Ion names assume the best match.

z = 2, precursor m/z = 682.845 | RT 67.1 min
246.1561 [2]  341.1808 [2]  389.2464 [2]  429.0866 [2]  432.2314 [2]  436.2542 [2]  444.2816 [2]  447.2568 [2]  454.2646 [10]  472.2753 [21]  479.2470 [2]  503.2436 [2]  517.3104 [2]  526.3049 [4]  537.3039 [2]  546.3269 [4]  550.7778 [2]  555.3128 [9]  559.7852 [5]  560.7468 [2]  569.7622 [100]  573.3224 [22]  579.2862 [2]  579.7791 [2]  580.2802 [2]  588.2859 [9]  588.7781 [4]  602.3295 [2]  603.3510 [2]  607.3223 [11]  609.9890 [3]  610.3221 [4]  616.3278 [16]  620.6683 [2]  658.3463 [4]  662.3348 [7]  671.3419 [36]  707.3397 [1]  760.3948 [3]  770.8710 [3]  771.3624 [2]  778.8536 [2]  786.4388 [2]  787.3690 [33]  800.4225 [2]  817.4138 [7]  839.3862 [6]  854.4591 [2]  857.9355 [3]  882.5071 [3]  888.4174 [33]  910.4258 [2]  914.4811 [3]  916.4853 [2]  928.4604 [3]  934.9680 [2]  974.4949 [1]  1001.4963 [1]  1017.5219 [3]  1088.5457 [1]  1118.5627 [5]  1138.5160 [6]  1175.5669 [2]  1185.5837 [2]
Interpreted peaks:
526.3049	b5+
550.7778	b10-H2O++
559.7852	b10++
569.7622	y10++
607.3223	b11-H2O++
616.3278	b11++
839.3862	y7+
854.4591	b8+
910.4258	y8+
1017.5219	b9+
1118.5627	b10+
1138.5160	y10+
Peptide: LLPMAGDRYTLD
Reliability: firm
Molecular formula: C60H97N15O19S | Share of listed intensity explained: 37% | Order taken from the database: P3-M4, G6-R8

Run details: Peptides were generated by digestion with trypsin. Peptides were fragmented with CID and the spectra were recorded on LTQ Orbitrap Velos.